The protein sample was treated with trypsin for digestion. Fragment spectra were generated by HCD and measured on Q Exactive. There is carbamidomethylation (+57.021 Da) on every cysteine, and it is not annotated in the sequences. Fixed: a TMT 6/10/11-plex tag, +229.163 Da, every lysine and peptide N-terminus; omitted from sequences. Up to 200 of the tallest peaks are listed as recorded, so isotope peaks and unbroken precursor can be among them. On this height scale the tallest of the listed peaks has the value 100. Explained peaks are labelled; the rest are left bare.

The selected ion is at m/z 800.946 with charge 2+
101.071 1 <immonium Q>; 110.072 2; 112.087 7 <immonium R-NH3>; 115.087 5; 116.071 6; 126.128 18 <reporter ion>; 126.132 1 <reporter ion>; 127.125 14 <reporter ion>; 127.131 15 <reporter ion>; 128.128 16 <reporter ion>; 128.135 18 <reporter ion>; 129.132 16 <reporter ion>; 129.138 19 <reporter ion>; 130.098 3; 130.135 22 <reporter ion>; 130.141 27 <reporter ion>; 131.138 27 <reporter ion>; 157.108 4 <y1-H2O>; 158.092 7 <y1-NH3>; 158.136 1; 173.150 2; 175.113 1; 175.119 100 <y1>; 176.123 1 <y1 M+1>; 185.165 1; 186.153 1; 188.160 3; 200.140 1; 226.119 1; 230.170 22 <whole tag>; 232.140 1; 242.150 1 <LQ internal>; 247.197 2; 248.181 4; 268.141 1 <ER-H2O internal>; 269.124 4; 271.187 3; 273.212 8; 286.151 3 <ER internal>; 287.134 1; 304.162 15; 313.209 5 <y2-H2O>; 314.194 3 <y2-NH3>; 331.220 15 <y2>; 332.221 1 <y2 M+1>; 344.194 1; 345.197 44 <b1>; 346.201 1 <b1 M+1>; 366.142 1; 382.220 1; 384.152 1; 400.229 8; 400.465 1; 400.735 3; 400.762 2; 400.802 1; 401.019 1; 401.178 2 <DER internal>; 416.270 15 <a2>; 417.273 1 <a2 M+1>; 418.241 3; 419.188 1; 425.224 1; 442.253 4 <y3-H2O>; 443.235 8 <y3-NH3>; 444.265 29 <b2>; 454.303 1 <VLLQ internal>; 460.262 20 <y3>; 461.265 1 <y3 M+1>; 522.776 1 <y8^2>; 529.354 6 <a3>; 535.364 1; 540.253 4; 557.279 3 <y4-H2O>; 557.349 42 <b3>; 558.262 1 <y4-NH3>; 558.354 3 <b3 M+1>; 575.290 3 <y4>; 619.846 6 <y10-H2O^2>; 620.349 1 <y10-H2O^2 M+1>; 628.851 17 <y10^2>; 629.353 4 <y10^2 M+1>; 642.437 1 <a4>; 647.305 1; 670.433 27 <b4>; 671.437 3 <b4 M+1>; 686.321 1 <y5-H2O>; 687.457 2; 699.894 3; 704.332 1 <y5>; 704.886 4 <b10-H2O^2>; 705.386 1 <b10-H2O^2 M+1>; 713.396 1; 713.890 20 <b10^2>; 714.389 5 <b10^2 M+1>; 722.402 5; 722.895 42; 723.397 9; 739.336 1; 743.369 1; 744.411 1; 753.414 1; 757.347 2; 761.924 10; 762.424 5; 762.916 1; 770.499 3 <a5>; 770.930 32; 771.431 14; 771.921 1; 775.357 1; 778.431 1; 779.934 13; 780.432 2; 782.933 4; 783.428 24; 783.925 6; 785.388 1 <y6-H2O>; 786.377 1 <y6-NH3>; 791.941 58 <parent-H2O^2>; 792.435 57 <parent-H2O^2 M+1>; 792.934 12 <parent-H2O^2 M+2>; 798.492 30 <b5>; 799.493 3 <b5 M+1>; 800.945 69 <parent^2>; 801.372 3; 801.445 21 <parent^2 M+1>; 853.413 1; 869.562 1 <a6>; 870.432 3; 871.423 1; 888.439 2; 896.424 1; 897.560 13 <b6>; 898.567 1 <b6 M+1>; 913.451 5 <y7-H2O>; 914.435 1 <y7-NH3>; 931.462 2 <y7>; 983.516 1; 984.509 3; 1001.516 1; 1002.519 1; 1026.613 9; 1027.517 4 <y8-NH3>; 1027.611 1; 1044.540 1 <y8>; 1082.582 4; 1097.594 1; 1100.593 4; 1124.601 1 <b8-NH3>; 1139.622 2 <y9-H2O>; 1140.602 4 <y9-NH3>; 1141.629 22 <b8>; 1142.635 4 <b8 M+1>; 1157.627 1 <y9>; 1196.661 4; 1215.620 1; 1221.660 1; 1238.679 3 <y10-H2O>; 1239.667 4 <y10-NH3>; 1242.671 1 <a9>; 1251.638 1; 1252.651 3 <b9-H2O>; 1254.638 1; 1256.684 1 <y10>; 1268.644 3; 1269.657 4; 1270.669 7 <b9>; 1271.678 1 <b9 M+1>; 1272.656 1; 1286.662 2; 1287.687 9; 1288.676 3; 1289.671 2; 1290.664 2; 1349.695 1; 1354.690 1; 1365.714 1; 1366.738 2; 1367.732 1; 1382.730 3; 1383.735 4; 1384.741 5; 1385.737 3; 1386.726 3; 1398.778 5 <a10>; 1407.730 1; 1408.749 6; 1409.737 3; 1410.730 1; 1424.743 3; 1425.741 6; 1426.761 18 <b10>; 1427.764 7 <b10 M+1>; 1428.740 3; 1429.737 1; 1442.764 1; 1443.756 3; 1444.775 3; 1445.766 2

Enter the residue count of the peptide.
Residues: 11.

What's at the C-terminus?
R (arginine).

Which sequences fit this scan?
DVLLQVEDERR
Confidence: near certain, 99%

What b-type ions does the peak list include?
b1, b2, b3, b4, b5, b6, b8, b9 and b10.

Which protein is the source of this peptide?
Myosin-9 (Myh9, Q62812), residues 1847 to 1857.

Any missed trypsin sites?
Uncut after R10; total 1.